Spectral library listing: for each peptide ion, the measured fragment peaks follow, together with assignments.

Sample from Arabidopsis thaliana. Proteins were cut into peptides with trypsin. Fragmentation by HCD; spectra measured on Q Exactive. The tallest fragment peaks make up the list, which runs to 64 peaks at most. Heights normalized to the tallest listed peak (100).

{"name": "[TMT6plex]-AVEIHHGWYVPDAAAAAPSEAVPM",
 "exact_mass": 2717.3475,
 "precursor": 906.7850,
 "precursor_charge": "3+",
 "moz": [110.071,136.075,157.097,163.074,167.081,185.092,226.720,230.170,247.110,247.141,248.181,284.122,296.124,301.205,314.134,355.161,365.234,367.158,376.276,385.166,386.175,408.187,426.196,431.753,487.279,487.776,512.340,529.318,545.617,566.315,570.287,580.313,600.351,642.403,647.848,648.835,661.844,662.346,697.382,697.890,711.379,711.880,778.397,779.459,817.416,817.919,852.945,853.441,856.429,874.981,875.491,888.467,888.961,908.489,923.966,924.471,959.999,960.487,1322.670,1323.690,1421.749,1895.311,2358.589,2450.083],
 "I": [10,5,8,6,7,14,81,19,100,7,10,15,17,6,17,8,6,7,8,26,9,5,9,6,7,15,6,11,5,15,7,16,8,10,10,6,32,37,8,10,46,83,11,24,14,37,8,26,9,10,18,18,31,17,13,31,22,8,7,11,13,7,5,9],
 "ion": ["Imm-H","Imm-Y","","","","","","tag ion","y2","","","internal-PDA","internal-PSE-H2O","b1","internal-PSE","internal-PDAA","","","","internal-APSE","internal-APSE iso1","","internal-PDAAA","","b7 2+","","","b3","","","","b8 2+","","b4","","","b9 2+","b9 2+ iso1","","","b10 2+","","","b5","b12 2+","","b13 2+","","","","","b14 2+","b14 2+ iso1","","b15 2+","","","","b9","b9 iso1","b10","","",""]}
Est. probability: 0.99

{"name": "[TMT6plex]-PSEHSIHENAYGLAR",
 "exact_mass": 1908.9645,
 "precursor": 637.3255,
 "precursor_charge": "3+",
 "moz": [110.071,112.087,116.070,136.076,157.096,158.092,162.102,167.081,175.118,185.092,226.720,229.129,230.168,246.155,247.179,248.179,267.109,296.123,336.130,359.239,376.275,416.260,426.739,446.745,451.188,460.742,495.269,509.269,515.753,520.213,533.287,539.346,559.792,573.789,579.322,604.973,605.312,630.807,634.301,650.362,652.338,666.328,675.334,730.392,747.374,764.403,767.381,776.376,783.397,783.874,798.923,831.888,875.430,876.432,893.444,906.955,907.462,920.474,1013.476,1030.504,1118.608,1143.591,1212.611,1565.761],
 "I": [39,2,3,6,8,8,4,7,27,6,20,5,9,4,3,100,5,5,2,3,4,10,4,4,3,3,14,6,5,6,4,3,5,4,15,3,5,8,3,13,4,4,4,6,4,26,3,3,3,2,7,3,3,5,27,8,10,2,3,15,3,3,5,3],
 "ion": ["Imm-H","Imm-R-NH3","","Imm-Y","","y1-NH3","","","y1","","","y2-NH3","tag ion","y2","","","internal-EH","","","y3","","y4","","","","","","b7 2+","y9 2+","","","","","b8 2+","y5","","","b9 2+","","y6","","b10 2+","y12-H2O 2+","","y7-NH3","y7","b5","b12 2+","","y14-NH3 2+","","","y8-H2O","","y8","","","","y9-NH3","y9","","y10","y11-H2O",""]}
Est. probability: 0.99

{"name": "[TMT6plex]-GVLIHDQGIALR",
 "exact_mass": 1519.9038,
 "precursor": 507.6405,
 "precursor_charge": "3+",
 "moz": [110.071,112.086,115.086,116.070,120.080,136.075,156.112,157.132,158.092,159.092,166.061,175.118,181.108,185.129,226.711,226.742,230.169,242.148,244.091,248.179,253.091,271.175,282.144,287.190,288.200,299.169,301.112,342.210,353.182,358.265,359.236,375.244,376.276,385.273,386.205,386.259,402.253,432.757,441.272,455.242,471.348,472.339,487.304,496.787,498.352,499.342,499.436,517.279,525.298,529.343,568.341,584.429,612.425,639.396,640.379,657.401,657.533,737.384,738.382,754.418,755.409,772.428,909.482,1022.582],
 "I": [100,2,2,2,8,6,1,1,5,2,2,19,3,1,8,1,12,2,3,12,10,4,2,5,3,1,4,4,2,7,3,4,8,2,1,28,2,7,2,6,7,3,1,2,1,56,2,7,6,13,2,6,33,2,8,20,1,2,2,2,2,23,6,1],
 "ion": ["Imm-H","Imm-R-NH3","","","","","","internal-IA-CO","y1-NH3","","","y1","","internal-IA","","","tag ion","internal-GIA","internal-DQ","","internal-HD","y2-NH3","","b1","y2","internal-QGI","internal-DQG","y3-NH3","","a2","y3","b5 2+","","","","b2","","b6 2+","","y8 2+","a3","","","b7 2+","","b3","","","b8 2+","y5","","a4","b4","","y6-NH3","y6","","","","y7-H2O","y7-NH3","y7","y8",""]}
Est. probability: 0.99

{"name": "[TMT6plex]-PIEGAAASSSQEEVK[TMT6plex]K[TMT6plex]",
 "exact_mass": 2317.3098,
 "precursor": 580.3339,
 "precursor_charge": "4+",
 "moz": [110.071,113.071,136.075,149.591,157.060,159.075,175.118,176.159,188.162,212.103,216.098,221.437,226.711,226.741,230.168,248.178,285.178,313.692,349.208,349.704,365.967,367.269,376.275,384.726,401.250,416.804,423.327,440.305,481.326,545.845,569.346,600.872,601.362,601.856,609.870,610.379,626.368,644.392,652.890,653.390,669.409,696.908,697.405,697.549,722.414,722.917,731.421,740.423,766.941,768.441,775.945,839.483,908.503,926.503,936.567,1002.547,1271.810,1325.731],
 "I": [16,4,4,4,4,4,5,4,4,5,4,4,31,6,28,24,9,5,11,5,4,18,24,12,6,23,3,12,30,54,10,6,18,7,26,13,48,7,4,41,13,33,100,7,11,14,9,39,7,67,23,15,6,5,5,4,4,4],
 "ion": ["","","","","","internal-AS","","","","","internal-SQ","","","","tag ion","","","","","","","y2 2+","y1","","","y3 2+","","b2","y4 2+","y5 2+","b3","y6-H2O 2+","y6-NH3 2+","y6-NH3 2+ iso1","y6 2+","y6 2+ iso1","b4","y7-H2O 2+","","y7 2+","a5","y8 2+","b5","","","","y9-H2O 2+","y9 2+","y10-H2O 2+","b6","y10 2+","b7","b8-H2O","b8","","","",""]}
Est. probability: 0.99

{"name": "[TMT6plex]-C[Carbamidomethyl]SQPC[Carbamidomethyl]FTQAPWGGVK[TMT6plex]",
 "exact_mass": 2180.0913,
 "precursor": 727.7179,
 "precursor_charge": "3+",
 "moz": [110.073,115.089,120.083,125.073,133.045,136.078,153.069,159.094,175.122,221.099,226.720,229.068,229.121,229.169,230.097,230.173,248.185,256.149,284.144,298.090,304.863,346.119,351.683,360.195,376.281,379.734,390.207,397.162,436.771,450.728,459.731,475.352,477.241,488.205,494.264,506.219,532.374,536.316,577.307,587.301,589.396,605.300,627.886,640.402,650.361,655.801,749.457,765.402,771.384,775.477,784.474,834.387,862.383,872.531,874.549,912.464,943.579,981.479,1009.467,1041.521,1110.521,1235.372,1238.550,1239.581],
 "I": [12,15,44,18,6,19,10,12,9,8,72,16,7,6,8,62,34,20,10,17,6,6,7,12,60,6,6,8,13,6,8,13,12,14,7,8,18,11,15,6,69,100,17,7,10,6,8,15,14,24,7,11,23,67,8,10,9,13,8,8,8,6,10,7],
 "ion": ["","","Imm-F","","Imm-C(cam)","","","Imm-W","","","","","","","","tag ion","","internal-PW-CO","internal-PW","","","","","","y1","y5-NH3 2+","b1","","y6 2+","","","y2","b2","","","internal-PC[Carbamidomethyl]FT","y3","y8 2+","a3","","y4","b3","","","","","","","","y5","","a5","b5","y6","","","y7","","b6","","","","",""]}
Est. probability: 0.99

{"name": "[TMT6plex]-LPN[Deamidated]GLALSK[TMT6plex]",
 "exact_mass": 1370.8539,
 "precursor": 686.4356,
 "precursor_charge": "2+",
 "moz": [110.071,112.075,114.404,120.080,136.075,173.148,175.119,175.156,186.152,187.107,188.159,194.128,213.086,226.714,226.745,229.163,230.169,242.149,248.180,270.109,301.243,315.257,329.241,343.253,355.197,376.275,383.191,426.235,442.321,454.228,458.315,463.305,473.252,481.806,483.348,515.309,539.313,555.330,567.313,570.307,573.321,576.390,589.860,647.426,658.418,663.394,725.437,743.440,760.506,796.468,817.531,872.483,874.495,886.544,909.554,915.526,932.557,1011.600,1029.611,1142.678,1178.723,1213.722,1214.731,1217.737],
 "I": [9,2,2,8,5,5,3,6,3,3,5,2,2,14,2,4,100,2,16,4,2,42,2,51,4,18,3,3,3,4,3,18,10,3,2,13,5,36,2,2,5,11,3,14,2,2,2,2,3,3,46,4,3,3,2,2,17,4,42,3,3,3,9,6],
 "ion": ["","","","","","","","","","","","","internal-PN[Deamidated]","","","","tag ion","internal-GLA","","internal-PN[Deamidated]G","","a1","","b1","","y1","internal-PN[Deamidated]GL","","","internal-PN[Deamidated]GLA","","y2","","","","y8 2+","","b3","internal-PN[Deamidated]GLAL","","","y3","","y4","","","b5","","y5","b6","y6","","","","b7","y7-NH3","y7","y8-H2O","y8","","","","",""]}
Est. probability: 0.90